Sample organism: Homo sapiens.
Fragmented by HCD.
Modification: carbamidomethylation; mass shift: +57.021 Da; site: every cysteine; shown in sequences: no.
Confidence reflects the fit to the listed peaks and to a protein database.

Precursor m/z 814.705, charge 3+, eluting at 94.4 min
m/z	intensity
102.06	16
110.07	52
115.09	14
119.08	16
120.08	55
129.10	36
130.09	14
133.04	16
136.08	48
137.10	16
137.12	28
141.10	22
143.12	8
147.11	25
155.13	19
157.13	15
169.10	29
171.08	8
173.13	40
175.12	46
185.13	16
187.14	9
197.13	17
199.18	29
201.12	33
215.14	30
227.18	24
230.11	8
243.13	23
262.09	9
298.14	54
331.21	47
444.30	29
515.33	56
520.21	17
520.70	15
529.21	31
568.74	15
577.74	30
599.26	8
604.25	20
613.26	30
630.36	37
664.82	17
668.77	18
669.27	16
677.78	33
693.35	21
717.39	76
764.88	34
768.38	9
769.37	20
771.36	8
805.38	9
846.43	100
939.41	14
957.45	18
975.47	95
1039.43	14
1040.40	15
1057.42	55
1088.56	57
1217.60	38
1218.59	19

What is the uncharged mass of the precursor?
2441.093 Da, the result of (m/z minus 1.00728) times 3.

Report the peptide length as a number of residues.
Peptide length = 22 residues.

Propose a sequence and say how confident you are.
1) TCCSHPLSNPAELEESDALGVR (0.99)

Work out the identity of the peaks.
imm(E) 102.06, imm(H) 110.07, imm(C(cam)) 133.04, internal PA-CO 141.10, internal AL-CO 157.13, internal PA 169.10, internal LS-CO 173.13, y1 175.12, internal AL 185.13, internal LS 201.12, internal EL-CO 215.14, internal EL 243.13, b2 262.09, internal PAE 298.14, y3 331.21, y4 444.30, y5 515.33, b9-H2O^2 520.21, b9-NH3^2 520.70, b9^2 529.21, b10-H2O^2 568.74, b10^2 577.74, b11-H2O^2 604.25, b11^2 613.26, y6 630.36, b12-H2O^2 668.77, b12-NH3^2 669.27, b12^2 677.78, y13^2 693.35, y7 717.39, y8 846.43, y9 975.47, b9-H2O 1039.43, b9-NH3 1040.40, b9 1057.42, y10 1088.56, y11 1217.60

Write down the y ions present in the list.
y1, y3, y4, y5, y6, y7, y8, y9, y10, y11 and y13.